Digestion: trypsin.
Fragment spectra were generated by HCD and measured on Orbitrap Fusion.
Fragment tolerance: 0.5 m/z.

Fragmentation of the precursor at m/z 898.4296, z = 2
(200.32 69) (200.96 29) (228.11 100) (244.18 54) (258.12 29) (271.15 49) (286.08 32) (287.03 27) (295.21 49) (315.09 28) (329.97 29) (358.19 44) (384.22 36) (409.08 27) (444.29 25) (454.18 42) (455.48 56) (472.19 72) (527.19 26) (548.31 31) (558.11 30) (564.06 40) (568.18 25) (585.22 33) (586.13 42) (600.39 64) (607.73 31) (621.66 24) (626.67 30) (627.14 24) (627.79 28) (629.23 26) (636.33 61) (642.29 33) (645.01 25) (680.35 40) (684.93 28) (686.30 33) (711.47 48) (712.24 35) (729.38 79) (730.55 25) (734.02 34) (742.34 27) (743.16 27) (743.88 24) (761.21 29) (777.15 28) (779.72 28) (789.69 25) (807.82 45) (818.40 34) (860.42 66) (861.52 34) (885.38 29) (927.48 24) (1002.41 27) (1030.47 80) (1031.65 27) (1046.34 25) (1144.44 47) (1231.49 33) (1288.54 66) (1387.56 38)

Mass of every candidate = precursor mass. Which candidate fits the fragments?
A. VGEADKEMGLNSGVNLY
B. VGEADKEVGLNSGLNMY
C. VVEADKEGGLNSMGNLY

Answer: A
Matched b and y ions: 14 for A, 9 for B and 7 for C.

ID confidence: high, 99%
Peak labels:
295.21  y2
409.08  y3
286.08  b3
472.19  b5
600.39  b6
729.38  b7
860.42  b8
1030.47  b10
1144.44  b11
1231.49  b12
1288.54  b13
645.01  b13++
1387.56  b14
454.18  b5-H2O
258.12  a3
444.29  a5
1002.41  a10
730.55  b7 isotope
861.52  b8 isotope
1031.65  b10 isotope